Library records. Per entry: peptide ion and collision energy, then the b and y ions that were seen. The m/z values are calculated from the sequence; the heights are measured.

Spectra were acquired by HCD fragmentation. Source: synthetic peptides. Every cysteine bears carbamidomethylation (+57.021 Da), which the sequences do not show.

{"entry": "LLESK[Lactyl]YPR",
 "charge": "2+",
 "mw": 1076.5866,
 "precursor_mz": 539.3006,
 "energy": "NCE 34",
 "ms2": {"175.119": [12, "y1"],"227.175": [21, "b2"],"272.172": [16, "y2"],"435.235": [11, "y3"],"635.351": [8, "y4"],"722.383": [48, "y5"],"851.426": [100, "y6"],"964.510": [22, "y7"]}}

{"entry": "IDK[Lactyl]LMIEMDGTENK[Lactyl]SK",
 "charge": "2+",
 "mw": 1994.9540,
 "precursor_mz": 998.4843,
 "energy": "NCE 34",
 "ms2": {"147.113": [7, "y1"],"229.118": [4, "b2"],"234.145": [4, "y2"],"429.234": [100, "b3"],"434.261": [11, "y3"],"542.318": [17, "b4"],"548.304": [20, "y4"],"673.359": [9, "b5"],"677.346": [10, "y5"],"778.394": [4, "y6"],"835.416": [31, "y7"],"950.443": [17, "y8"],"1081.483": [23, "y9"],"1210.526": [38, "y10"],"1218.574": [3, "b10"],"1323.610": [31, "y11"],"1454.650": [27, "y12"],"1567.734": [8, "y13"]}}

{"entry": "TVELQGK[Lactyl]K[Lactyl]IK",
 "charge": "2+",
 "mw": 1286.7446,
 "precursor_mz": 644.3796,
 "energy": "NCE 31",
 "ms2": {"147.113": [29, "y1"],"201.123": [100, "b2"],"260.197": [12, "y2"],"330.166": [58, "b3"],"423.258": [9, "y6++"],"443.250": [13, "b4"],"460.313": [16, "y3"],"479.800": [5, "y7++"],"544.322": [3, "y8++"],"571.309": [1, "b5"],"593.856": [1, "y9++"],"628.330": [2, "b6"],"660.429": [10, "y4"],"717.451": [71, "y5"],"828.446": [2, "b7"],"845.509": [35, "y6"],"958.593": [40, "y7"],"1028.562": [4, "b8"],"1087.636": [61, "y8"]}}

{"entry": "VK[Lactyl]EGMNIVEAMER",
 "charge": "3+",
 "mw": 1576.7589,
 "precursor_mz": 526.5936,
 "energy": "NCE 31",
 "ms2": {"175.119": [29, "y1"],"218.105": [2, "y3++"],"253.623": [1, "y4++"],"300.192": [18, "b2"],"304.162": [6, "y2"],"309.152": [2, "b5++"],"318.145": [1, "y5++"],"366.173": [5, "b6++"],"367.679": [3, "y6++"],"422.715": [2, "b7++"],"424.221": [1, "y7++"],"429.234": [8, "b3"],"435.202": [15, "y3"],"472.250": [3, "b8++"],"486.256": [15, "b4"],"506.239": [40, "y4"],"536.771": [1, "b9++"],"572.289": [1, "b10++"],"635.282": [100, "y5"],"731.339": [45, "b6"],"734.350": [55, "y6"],"844.423": [18, "b7"],"847.434": [2, "y7"],"943.492": [2, "b8"],"961.477": [1, "y8"],"1143.571": [1, "b10"]}}

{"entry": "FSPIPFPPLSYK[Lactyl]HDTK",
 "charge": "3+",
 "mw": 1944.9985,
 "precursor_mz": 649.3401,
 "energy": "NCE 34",
 "ms2": {"147.113": [6, "y1"],"235.108": [7, "b2"],"248.160": [15, "y2"],"332.160": [2, "b3"],"363.187": [2, "y3"],"445.245": [1, "b4"],"500.246": [4, "y4"],"580.801": [14, "y9++"],"629.327": [100, "y10++"],"689.366": [4, "b6"],"700.362": [5, "y5"],"702.862": [2, "y11++"],"751.388": [3, "y12++"],"863.426": [5, "y6"],"950.458": [8, "y7"],"1063.542": [4, "y8"],"1160.595": [18, "y9"],"1257.647": [22, "y10"],"1404.716": [2, "y11"],"1501.769": [3, "y12"]}}

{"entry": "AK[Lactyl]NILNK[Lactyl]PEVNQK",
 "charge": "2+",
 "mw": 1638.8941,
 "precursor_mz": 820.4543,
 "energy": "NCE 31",
 "ms2": {"147.113": [35, "y1"],"272.160": [71, "b2"],"275.171": [7, "y2"],"386.203": [68, "b3"],"389.214": [27, "y3"],"488.283": [16, "y4"],"499.287": [29, "b4"],"512.295": [6, "b8++"],"612.372": [6, "b5"],"626.351": [1, "b10++"],"627.856": [3, "y10++"],"714.378": [100, "y6"],"726.414": [4, "b6"],"914.494": [29, "y7"],"926.531": [15, "b7"],"1028.537": [27, "y8"],"1141.621": [20, "y9"],"1152.626": [1, "b9"],"1254.705": [15, "y10"],"1368.748": [22, "y11"]}}

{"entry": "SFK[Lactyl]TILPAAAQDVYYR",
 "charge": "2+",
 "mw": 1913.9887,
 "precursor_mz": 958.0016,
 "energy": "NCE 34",
 "ms2": {"175.119": [8, "y1"],"235.108": [2, "b2"],"338.182": [3, "y2"],"435.224": [21, "b3"],"501.246": [6, "y3"],"536.271": [9, "b4"],"577.285": [1, "y10++"],"600.314": [18, "y4"],"649.356": [2, "b5"],"715.341": [3, "y5"],"762.440": [1, "b6"],"843.400": [2, "y6"],"914.437": [5, "y7"],"985.474": [4, "y8"],"1056.511": [4, "y9"],"1153.564": [100, "y10"],"1266.648": [31, "y11"],"1379.732": [10, "y12"],"1414.758": [1, "b13"],"1480.779": [12, "y13"],"1680.896": [1, "y14"]}}